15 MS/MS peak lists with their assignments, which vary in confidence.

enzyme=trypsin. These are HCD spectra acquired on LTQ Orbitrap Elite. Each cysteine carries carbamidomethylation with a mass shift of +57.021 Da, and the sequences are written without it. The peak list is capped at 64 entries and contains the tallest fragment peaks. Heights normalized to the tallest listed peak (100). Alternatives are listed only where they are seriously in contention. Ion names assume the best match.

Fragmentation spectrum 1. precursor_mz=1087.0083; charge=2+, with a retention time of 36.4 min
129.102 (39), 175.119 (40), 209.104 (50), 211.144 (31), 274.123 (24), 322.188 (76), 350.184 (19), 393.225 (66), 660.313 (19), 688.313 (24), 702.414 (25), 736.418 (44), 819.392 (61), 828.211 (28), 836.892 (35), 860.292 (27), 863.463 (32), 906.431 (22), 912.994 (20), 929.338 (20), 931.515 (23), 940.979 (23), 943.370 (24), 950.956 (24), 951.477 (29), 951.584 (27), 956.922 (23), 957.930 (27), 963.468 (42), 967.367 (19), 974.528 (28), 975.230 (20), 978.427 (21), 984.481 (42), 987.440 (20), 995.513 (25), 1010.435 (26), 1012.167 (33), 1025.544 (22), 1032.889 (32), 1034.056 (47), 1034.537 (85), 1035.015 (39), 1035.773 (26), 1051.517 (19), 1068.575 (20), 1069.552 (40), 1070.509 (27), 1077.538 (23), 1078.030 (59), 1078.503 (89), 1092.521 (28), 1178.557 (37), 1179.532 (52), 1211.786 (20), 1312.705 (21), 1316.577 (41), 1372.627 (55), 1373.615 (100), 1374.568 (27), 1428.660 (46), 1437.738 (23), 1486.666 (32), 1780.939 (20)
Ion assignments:
| m/z | ion |
|---|---|
| 1078.503 | p-NH3 2+ |
| 819.392 | y9 |
| 1372.627 | y15 |
| 963.468 | y11 |
| 175.119 | y1 |
| 1178.557 | y13 |
| 274.123 | b2 |
| 688.313 | b5 |
| 906.431 | y10 |
Peptide candidates:
1. ICLDWLGHSQGSPSAGSSASR, 0.90
Mods: only the fixed ones

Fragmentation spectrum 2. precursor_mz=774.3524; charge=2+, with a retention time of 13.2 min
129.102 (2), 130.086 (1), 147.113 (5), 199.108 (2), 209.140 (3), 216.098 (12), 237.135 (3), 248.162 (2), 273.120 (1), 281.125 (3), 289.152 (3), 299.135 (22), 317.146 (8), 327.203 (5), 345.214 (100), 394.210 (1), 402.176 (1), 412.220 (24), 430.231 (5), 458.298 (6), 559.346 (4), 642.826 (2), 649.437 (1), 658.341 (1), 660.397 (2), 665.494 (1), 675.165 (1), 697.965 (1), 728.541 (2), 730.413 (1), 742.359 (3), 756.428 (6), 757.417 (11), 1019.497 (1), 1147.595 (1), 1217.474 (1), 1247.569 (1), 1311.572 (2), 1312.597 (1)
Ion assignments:
| m/z | ion |
|---|---|
| 147.113 | y1 |
| 237.135 | b2 |
| 209.140 | a2 |
| 742.359 | p-CH4SO 2+ |
| 129.102 | y1-H2O |
| 1311.572 | y12 |
| 1247.569 | y12-CH4SO |
| 1217.474 | b11 |
| 130.086 | y1-NH3 |
Peptide candidates:
1. HVDTDM[Oxidation]SSAQEIAK, 0.60

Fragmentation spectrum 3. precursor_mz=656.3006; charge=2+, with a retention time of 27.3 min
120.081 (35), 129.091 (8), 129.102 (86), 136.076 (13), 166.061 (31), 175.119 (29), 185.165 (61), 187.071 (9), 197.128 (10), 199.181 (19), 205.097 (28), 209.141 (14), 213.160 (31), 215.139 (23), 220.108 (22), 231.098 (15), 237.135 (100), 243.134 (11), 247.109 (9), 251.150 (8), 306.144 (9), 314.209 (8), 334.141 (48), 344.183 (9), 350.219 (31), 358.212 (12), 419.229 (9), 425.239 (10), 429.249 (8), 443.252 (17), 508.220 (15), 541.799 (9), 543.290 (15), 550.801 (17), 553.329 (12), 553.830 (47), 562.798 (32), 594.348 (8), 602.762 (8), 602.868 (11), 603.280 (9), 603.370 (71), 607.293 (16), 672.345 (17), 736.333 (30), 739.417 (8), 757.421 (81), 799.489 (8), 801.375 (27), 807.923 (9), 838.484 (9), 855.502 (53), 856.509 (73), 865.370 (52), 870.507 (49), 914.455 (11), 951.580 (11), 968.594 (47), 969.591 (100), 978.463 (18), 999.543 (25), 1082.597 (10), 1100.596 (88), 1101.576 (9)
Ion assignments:
| m/z | ion |
|---|---|
| 865.370 | y7 |
| 334.141 | b3 |
| 120.081 | imm F |
| 736.333 | y6 |
| 175.119 | y1 |
| 205.097 | b2 |
| 801.375 | y7-CH4SO |
| 978.463 | y8 |
| 607.293 | y5 |
| 508.220 | y4 |
| 543.290 | y5-CH4SO |
| 306.144 | a3 |
Peptide candidates:
1. FGEIEEVEM[Oxidation]GR, 0.99
Mods: oxidation on M9

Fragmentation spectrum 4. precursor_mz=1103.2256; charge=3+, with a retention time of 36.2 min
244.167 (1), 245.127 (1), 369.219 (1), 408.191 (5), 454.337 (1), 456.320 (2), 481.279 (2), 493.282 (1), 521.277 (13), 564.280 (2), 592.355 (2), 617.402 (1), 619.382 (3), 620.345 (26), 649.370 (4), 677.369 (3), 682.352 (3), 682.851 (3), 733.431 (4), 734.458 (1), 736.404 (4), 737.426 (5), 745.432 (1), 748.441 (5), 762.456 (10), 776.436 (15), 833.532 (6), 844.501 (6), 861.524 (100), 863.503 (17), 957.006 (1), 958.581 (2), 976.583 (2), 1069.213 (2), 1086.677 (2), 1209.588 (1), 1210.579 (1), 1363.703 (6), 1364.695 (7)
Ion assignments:
| m/z | ion |
|---|---|
| 1364.695 | y14 isotope |
| 1363.703 | y14 |
| 737.426 | y7 |
| 736.404 | b9 |
| 682.851 | y14 2+ isotope |
| 682.352 | y14 2+ |
| 481.279 | b6 |
| 369.219 | y7 2+ |
Peptide candidates:
1. VGPAGVSPAPPPNNTDSSSLVPGAQDSAPPGPTLR, 0.60

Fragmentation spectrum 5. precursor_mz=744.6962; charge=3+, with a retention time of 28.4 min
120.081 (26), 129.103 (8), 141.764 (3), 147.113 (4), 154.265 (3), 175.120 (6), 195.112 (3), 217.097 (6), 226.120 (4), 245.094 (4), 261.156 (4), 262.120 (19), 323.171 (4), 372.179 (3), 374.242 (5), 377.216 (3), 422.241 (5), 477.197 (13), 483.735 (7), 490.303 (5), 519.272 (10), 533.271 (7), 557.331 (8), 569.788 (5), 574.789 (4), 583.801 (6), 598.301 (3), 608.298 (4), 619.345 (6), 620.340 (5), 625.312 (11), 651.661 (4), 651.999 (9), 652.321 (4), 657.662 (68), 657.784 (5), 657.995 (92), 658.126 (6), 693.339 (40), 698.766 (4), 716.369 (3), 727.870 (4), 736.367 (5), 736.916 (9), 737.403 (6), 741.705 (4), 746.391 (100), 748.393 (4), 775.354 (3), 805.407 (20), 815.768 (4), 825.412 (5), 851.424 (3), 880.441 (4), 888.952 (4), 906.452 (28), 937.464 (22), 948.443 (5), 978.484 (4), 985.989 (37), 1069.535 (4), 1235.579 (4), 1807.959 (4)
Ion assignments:
| m/z | ion |
|---|---|
| 657.995 | y18 3+ isotope |
| 657.662 | y18 3+ |
| 985.989 | y18 2+ |
| 906.452 | y8 |
| 120.081 | imm F |
| 937.464 | y17 2+ |
| 805.407 | y7 |
| 262.120 | b2 |
| 625.312 | y17 3+ |
| 619.345 | y5 |
| 175.120 | y1 |
| 490.303 | y4 |
| 422.241 | internal-PPQV |
| 323.171 | internal-PPQ |
| 1235.579 | y11 |
| 748.393 | y6 |
| 245.094 | b2-NH3 |
| 372.179 | internal-EEL |
| 377.216 | y3 |
Peptide candidates:
1. FNPPQVEGKDDVTGEELTTR, 0.99
Mods: none

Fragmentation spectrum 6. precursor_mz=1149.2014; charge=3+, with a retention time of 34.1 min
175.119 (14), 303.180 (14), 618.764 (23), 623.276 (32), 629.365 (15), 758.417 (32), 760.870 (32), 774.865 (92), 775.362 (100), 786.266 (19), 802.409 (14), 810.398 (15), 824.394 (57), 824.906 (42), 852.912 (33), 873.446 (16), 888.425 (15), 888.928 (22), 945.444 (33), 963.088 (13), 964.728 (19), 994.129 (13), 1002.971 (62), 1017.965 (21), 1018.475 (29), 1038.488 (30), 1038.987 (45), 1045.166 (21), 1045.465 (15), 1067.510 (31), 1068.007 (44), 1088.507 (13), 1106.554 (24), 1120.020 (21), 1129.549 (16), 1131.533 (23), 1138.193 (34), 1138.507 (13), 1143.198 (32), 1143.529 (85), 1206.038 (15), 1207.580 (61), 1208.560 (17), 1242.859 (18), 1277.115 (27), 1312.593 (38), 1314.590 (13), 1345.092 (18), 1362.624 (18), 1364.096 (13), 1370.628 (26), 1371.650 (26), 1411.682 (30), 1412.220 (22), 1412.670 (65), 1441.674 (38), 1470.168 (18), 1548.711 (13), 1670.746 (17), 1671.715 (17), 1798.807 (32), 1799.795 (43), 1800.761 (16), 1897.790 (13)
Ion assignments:
| m/z | ion |
|---|---|
| 775.362 | b14 2+ isotope |
| 774.865 | b14 2+ |
| 1143.529 | p-NH3 3+ |
| 1002.971 | b19 2+ |
| 1207.580 | y10 |
| 824.394 | b15 2+ |
| 1038.987 | b20 2+ isotope |
| 1068.007 | y19 2+ isotope |
| 1799.795 | y16 isotope |
| 1441.674 | y12 |
| 1312.593 | b12 |
| 852.912 | b16 2+ |
| 945.444 | b18 2+ |
| 1798.807 | y16 |
| 758.417 | y6 |
| 623.276 | b6 |
| 1143.198 | p-H2O 3+ |
| 1067.510 | y19 2+ |
| 1411.682 | b13 |
| 1038.488 | b20 2+ |
| 1018.475 | y8-H2O |
| 1370.628 | y11 |
| 888.928 | b17 2+ isotope |
| 1017.965 | y18 2+ |
| 1120.020 | b21 2+ |
| 1362.624 | y24 2+ |
| 1670.746 | y14 |
| 873.446 | y7 |
| 888.425 | b17 2+ |
| 629.365 | y5 |
| 303.180 | y2 |
| 175.119 | y1 |
| 1548.711 | b14 |
Peptide candidates:
1. ALEGHDVGDRFDVHVGANDAYGNYDENLVQR, 0.99
Mods: none

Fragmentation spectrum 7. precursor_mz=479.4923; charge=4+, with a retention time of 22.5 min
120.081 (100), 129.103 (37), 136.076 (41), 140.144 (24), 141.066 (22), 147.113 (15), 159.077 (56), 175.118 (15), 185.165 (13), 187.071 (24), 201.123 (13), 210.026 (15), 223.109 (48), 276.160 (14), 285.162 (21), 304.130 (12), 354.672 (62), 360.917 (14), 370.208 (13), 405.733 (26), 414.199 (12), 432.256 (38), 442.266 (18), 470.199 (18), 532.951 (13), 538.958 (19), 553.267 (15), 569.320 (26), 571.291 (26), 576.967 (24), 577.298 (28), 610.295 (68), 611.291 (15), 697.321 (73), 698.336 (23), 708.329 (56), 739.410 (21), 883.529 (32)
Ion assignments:
| m/z | ion |
|---|---|
| 159.077 | a2 |
| 136.076 | imm Y |
| 432.256 | y4 |
| 577.298 | y15 3+ isotope |
| 405.733 | y8 2+ |
| 571.291 | b5 |
| 569.320 | y5 |
| 576.967 | y15 3+ |
| 187.071 | b2 |
| 285.162 | y5 2+ |
| 739.410 | y7 |
| 553.267 | b5-H2O |
| 175.118 | y1 |
| 276.160 | y5-H2O 2+ |
| 370.208 | y7 2+ |
Peptide candidates:
1. GEDLREQNYAGIHTVGR, 0.90
Mods: none

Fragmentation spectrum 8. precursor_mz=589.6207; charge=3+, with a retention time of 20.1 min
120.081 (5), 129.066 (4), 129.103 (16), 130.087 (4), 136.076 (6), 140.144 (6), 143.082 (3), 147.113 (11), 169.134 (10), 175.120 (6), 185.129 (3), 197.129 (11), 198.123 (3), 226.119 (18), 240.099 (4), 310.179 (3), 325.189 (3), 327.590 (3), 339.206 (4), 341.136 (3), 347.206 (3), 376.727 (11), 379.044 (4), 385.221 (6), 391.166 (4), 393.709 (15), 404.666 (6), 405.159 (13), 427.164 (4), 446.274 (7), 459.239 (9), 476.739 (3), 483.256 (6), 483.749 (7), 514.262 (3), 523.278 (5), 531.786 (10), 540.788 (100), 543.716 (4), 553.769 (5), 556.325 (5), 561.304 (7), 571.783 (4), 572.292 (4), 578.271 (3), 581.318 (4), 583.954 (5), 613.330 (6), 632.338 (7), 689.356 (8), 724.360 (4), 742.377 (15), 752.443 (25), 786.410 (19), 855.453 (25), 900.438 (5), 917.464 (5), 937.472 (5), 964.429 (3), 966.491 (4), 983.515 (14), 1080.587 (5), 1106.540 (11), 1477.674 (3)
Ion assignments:
| m/z | ion |
|---|---|
| 786.410 | y8 |
| 393.709 | y8 2+ |
| 689.356 | y7 |
| 446.274 | y4 |
| 632.338 | y6 |
| 561.304 | y5 |
| 136.076 | imm Y |
| 175.120 | y1 |
| 583.954 | p-NH3 3+ |
| 120.081 | imm F |
| 900.438 | y9 |
| 240.099 | b2-NH3 |
| 572.292 | y11 2+ |
| 964.429 | b8-NH3 |
| 347.206 | y3 |
Peptide candidates:
1. QQGFYDKNPGADVATR, 0.99
Mods: none

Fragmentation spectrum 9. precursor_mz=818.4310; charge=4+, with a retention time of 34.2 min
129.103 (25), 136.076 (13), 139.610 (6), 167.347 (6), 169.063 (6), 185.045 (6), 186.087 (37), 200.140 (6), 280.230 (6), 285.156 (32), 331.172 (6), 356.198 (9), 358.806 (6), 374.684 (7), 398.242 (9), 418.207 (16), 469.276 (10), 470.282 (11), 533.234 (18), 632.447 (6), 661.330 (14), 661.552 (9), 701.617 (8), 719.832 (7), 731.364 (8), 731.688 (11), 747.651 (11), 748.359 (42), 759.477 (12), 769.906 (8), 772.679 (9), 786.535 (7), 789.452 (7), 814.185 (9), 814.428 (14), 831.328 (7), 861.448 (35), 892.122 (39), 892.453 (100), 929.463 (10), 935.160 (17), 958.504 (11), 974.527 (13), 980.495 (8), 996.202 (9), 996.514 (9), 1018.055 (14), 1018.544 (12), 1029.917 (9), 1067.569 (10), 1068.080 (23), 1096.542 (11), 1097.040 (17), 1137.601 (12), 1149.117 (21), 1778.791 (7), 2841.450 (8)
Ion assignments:
| m/z | ion |
|---|---|
| 892.453 | y24 3+ isotope |
| 748.359 | y7 |
| 892.122 | y24 3+ |
| 186.087 | b2 |
| 861.448 | y8 |
| 285.156 | b3 |
| 1068.080 | b20 2+ isotope |
| 1149.117 | b21 2+ |
| 533.234 | y5 |
| 1097.040 | y19 2+ isotope |
| 418.207 | y4 |
| 814.428 | p-NH3 4+ isotope |
| 1018.055 | b19 2+ |
| 661.330 | y6 |
| 974.527 | y9 |
| 136.076 | imm Y |
| 1137.601 | y10 |
| 1096.542 | y19 2+ |
| 958.504 | y26 3+ |
| 1067.569 | b20 2+ |
| 469.276 | b5 |
| 814.185 | p-NH3 4+ |
| 398.242 | b4 |
| 996.202 | y27 3+ |
| 731.364 | y19 3+ |
| 374.684 | y7 2+ |
| 200.140 | internal-AK |
| 169.063 | b2-NH3 |
| 331.172 | y6 2+ |
Peptide candidates:
1. GQVLAKPGSIKPHTQFESEVYILSKDEGGR, 0.90
Mods: none

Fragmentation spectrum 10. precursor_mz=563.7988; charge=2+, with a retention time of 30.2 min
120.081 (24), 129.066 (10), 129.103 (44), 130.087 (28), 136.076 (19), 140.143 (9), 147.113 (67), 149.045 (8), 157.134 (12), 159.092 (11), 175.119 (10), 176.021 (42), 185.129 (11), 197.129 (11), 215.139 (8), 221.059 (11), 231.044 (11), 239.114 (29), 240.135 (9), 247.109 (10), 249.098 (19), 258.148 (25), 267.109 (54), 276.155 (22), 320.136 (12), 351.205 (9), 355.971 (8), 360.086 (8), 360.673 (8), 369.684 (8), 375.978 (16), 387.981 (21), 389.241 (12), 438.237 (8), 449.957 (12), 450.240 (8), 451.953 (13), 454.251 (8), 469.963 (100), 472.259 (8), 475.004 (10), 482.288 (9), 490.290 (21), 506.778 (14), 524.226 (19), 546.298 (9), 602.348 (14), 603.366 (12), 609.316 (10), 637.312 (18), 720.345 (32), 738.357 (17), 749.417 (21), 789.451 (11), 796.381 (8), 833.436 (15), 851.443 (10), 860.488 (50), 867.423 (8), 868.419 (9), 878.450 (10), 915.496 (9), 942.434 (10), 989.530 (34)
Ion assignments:
| m/z | ion |
|---|---|
| 147.113 | y1 |
| 267.109 | b2 |
| 860.488 | y7 |
| 129.103 | y1-H2O |
| 989.530 | y8 |
| 720.345 | b6-H2O |
| 239.114 | a2 |
| 130.087 | y1-NH3 |
| 258.148 | y2-H2O |
| 276.155 | y2 |
| 490.290 | y4 |
| 524.226 | b4 |
| 249.098 | b2-H2O |
| 637.312 | b5 |
| 738.357 | b6 |
| 833.436 | b7-H2O |
| 320.136 | b3-H2O |
| 603.366 | y5 |
| 389.241 | y3 |
| 789.451 | y6 |
| 159.092 | imm W |
| 197.129 | internal-IT-H2O |
| 851.443 | b7 |
| 609.316 | a5 |
| 215.139 | internal-IT |
| 360.673 | b6-H2O 2+ |
| 369.684 | b6 2+ |
| 472.259 | internal-AWIT |
Peptide candidates:
1. HEAWITLEK, 0.99
Mods: none

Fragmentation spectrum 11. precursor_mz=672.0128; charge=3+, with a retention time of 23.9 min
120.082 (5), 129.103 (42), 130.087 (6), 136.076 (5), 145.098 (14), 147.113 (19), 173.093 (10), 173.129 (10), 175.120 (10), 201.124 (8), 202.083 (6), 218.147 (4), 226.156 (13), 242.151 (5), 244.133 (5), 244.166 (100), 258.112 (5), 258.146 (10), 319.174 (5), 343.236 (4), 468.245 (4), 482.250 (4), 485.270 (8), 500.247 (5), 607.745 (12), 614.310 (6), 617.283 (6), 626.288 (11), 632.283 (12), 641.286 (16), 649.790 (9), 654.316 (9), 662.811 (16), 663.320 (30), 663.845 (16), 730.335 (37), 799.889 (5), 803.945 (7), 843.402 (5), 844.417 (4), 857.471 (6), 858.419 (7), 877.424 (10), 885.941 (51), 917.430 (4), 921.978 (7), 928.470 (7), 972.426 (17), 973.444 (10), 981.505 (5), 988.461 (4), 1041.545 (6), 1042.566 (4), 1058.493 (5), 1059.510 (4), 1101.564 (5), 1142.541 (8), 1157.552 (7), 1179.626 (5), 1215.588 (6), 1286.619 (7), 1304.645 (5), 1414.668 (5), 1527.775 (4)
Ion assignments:
| m/z | ion |
|---|---|
| 244.166 | y2 |
| 885.941 | b15 2+ |
| 129.103 | y1-H2O |
| 147.113 | y1 |
| 145.098 | a2 |
| 226.156 | y2-H2O |
| 877.424 | b15-NH3 2+ |
| 173.093 | b2 |
| 485.270 | internal-QLKD |
| 1157.552 | b10 |
| 857.471 | y7 |
| 130.087 | y1-NH3 |
| 843.402 | b7 |
| 136.076 | imm Y |
| 1058.493 | b9 |
| 1414.668 | b12 |
Peptide candidates:
1. TAEQYHITNVEQLKDPK, 0.99
Mods: none

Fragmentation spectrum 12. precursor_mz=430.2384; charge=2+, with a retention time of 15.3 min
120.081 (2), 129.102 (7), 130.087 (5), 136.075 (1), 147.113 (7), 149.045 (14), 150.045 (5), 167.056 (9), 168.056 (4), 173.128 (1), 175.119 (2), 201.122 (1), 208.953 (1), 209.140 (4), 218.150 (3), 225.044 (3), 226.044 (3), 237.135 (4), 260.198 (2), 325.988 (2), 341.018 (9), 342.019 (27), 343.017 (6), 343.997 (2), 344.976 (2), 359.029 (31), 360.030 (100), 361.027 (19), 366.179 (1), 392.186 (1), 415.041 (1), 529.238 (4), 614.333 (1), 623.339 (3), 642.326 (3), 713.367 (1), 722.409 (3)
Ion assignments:
| m/z | ion |
|---|---|
| 129.102 | y1-H2O |
| 147.113 | y1 |
| 130.087 | y1-NH3 |
| 209.140 | a2 |
| 529.238 | b4 |
| 237.135 | b2 |
| 218.150 | y2 |
| 722.409 | y6 |
| 642.326 | b5 |
| 623.339 | y5 |
| 713.367 | b6 |
| 201.122 | y2-NH3 |
| 136.075 | imm Y |
| 614.333 | a5 |
| 366.179 | b3 |
Peptide candidates:
1. HVEYLAK, 0.90
Mods: none

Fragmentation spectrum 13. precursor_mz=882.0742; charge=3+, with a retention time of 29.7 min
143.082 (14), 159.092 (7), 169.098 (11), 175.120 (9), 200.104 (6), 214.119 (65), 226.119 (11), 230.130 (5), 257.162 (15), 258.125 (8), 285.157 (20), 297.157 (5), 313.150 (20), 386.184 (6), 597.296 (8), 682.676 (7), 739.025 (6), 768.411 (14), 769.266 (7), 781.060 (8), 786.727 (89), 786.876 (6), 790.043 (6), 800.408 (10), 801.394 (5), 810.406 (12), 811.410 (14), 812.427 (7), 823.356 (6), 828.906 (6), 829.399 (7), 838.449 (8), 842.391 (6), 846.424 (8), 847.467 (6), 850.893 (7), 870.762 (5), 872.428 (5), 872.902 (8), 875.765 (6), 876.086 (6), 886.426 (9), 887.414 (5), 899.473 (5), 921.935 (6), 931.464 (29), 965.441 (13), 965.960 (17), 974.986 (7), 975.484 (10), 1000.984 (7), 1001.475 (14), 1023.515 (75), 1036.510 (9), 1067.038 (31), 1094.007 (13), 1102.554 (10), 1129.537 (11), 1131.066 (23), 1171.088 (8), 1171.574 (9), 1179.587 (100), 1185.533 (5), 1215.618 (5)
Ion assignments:
| m/z | ion |
|---|---|
| 1094.007 | y21 2+ |
| 965.441 | y18 2+ |
| 1129.537 | y22 2+ |
| 800.408 | y7 |
| 1036.510 | y9 |
| 886.426 | y16 2+ |
| 175.120 | y1 |
| 258.125 | b2 |
| 850.893 | y15 2+ |
| 1000.984 | y19 2+ |
| 159.092 | imm W |
| 921.935 | y17 2+ |
| 842.391 | y15-NH3 2+ |
| 876.086 | p-H2O 3+ |
| 230.130 | a2 |
| 899.473 | y8 |
| 1185.533 | y23-NH3 2+ |
Peptide candidates:
1. WAEADAASAAVESADYHVTTSQHAR, 0.90
2. WAQADAASAAVESADYHVTTSQHAR as its M+1 isotope, 0.05
Mods: none

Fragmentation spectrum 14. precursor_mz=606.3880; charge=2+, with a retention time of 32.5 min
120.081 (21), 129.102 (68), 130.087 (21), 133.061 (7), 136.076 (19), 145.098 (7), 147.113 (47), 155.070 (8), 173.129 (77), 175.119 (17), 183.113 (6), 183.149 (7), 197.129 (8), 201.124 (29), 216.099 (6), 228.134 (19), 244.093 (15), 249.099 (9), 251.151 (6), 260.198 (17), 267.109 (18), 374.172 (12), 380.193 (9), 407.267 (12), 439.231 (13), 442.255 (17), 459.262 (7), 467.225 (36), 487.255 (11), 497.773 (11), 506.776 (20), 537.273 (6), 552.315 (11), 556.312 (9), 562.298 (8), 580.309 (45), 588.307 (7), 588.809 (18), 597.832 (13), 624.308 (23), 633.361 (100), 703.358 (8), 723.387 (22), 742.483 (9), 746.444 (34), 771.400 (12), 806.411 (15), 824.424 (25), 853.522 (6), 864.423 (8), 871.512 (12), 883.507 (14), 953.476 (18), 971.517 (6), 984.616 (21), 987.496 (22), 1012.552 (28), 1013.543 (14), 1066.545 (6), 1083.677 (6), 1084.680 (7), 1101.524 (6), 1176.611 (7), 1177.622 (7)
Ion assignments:
| m/z | ion |
|---|---|
| 129.102 | y1-H2O |
| 147.113 | y1 |
| 130.087 | y1-NH3 |
| 984.616 | y9 |
| 260.198 | y2 |
| 742.483 | y7 |
| 1084.680 | y10 isotope |
| 1083.677 | y10 |
| 853.522 | b8 |
Peptide candidates:
1. KVLEAAQIVLK, 0.90
Mods: none

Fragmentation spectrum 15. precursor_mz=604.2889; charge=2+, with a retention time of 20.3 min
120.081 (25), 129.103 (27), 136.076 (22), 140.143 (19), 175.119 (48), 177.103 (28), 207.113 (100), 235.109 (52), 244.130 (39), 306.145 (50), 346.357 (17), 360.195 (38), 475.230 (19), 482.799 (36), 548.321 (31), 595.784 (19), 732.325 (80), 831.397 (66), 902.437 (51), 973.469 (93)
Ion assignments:
| m/z | ion |
|---|---|
| 207.113 | a2 |
| 973.469 | y9 |
| 732.325 | y6 |
| 831.397 | y7 |
| 235.109 | b2 |
| 902.437 | y8 |
| 306.145 | b3 |
| 175.119 | y1 |
| 360.195 | y3 |
| 120.081 | imm F |
| 475.230 | y4 |
| 595.784 | p-NH3 2+ |
Peptide candidates:
1. SFAAVEQDGQR, 0.99
Mods: none